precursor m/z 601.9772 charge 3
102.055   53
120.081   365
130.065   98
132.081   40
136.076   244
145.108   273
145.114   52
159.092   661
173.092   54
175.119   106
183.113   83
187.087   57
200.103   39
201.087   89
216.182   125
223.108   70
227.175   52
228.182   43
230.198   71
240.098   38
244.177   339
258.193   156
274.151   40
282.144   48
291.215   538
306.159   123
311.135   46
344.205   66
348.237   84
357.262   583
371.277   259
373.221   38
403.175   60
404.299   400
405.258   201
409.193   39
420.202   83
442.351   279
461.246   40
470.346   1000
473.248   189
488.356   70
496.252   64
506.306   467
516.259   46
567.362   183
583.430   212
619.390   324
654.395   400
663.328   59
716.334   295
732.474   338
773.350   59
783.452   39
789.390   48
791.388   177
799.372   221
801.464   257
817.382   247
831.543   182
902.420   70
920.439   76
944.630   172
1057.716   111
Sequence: (+144.10)-AQEENTWFSYLK(+144.10) (very strong)
PTMs: an iTRAQ 4-plex tag on the N-terminus and an iTRAQ 4-plex tag on K12
Calculated monoisotopic mass: 1802.9083 Da
Precursor error: +0.8 ppm
Matched intensity: 39%
Bonds covered: 9 of 11
Taxon: Mus musculus
Order taken from the database: A1-Q2, E4-N5
Explained peaks: 102.055 (imm E); 120.081 (imm F); 136.076 (imm Y); 145.108 (tag ion); 159.092 (imm W); 291.215 (y1); 344.205 (b2); 404.299 (y2); 473.248 (b3); 567.362 (y3); 654.395 (y4); 716.334 (b5); 783.452 (y5-H2O); 789.390 (a6); 799.372 (b6-H2O); 801.464 (y5); 817.382 (b6)

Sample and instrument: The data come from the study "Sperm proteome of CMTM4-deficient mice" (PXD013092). The analysed material came from Mus musculus. Sample conditions: material: sperm; itraq mix: Cmtm4 knockout and wild type. Cleaved with trypsin. Acquired on Q Exactive.